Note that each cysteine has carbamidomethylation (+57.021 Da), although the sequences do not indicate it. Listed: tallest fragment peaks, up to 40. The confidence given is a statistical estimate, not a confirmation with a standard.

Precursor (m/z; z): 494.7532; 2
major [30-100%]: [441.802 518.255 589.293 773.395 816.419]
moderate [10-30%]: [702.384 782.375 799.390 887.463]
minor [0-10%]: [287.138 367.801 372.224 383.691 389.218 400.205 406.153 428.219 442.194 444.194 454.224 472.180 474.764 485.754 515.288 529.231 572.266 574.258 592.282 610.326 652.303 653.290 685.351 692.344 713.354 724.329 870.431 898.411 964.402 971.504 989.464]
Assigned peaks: b3 at 287.138, y3 at 389.218, y7-NH3(2+) at 400.205, internal NIAE at 428.219, b5-NH3 at 454.224, p-H2O(2+) at 485.754, y4 at 518.255, y5-NH3 at 572.266, y5 at 589.293, y6-NH3 at 685.351, y6 at 702.384, y7-NH3 at 799.390, y7 at 816.419, y8-NH3 at 870.431, y8 at 887.463
Match: TANIAENQK
Reliability: 99%
Close rivals: none in contention
Calculated mass: 987.4985 Da; Precursor mass error: -6.7 ppm; Explained intensity: 61%; Bonds covered: 6 of 8; Protein: Methionine--tRNA ligase (metG, A5FLM7); Residues: 590-598; Organism: Flavobacterium johnsoniae

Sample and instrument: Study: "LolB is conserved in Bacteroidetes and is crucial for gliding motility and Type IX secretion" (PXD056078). The sample under study is from Flavobacterium johnsoniae. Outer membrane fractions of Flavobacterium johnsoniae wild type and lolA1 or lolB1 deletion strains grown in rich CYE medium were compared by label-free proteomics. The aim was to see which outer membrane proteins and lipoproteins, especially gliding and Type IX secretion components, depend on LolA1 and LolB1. Proteins were digested with trypsin. These spectra were measured on timsTOF Pro.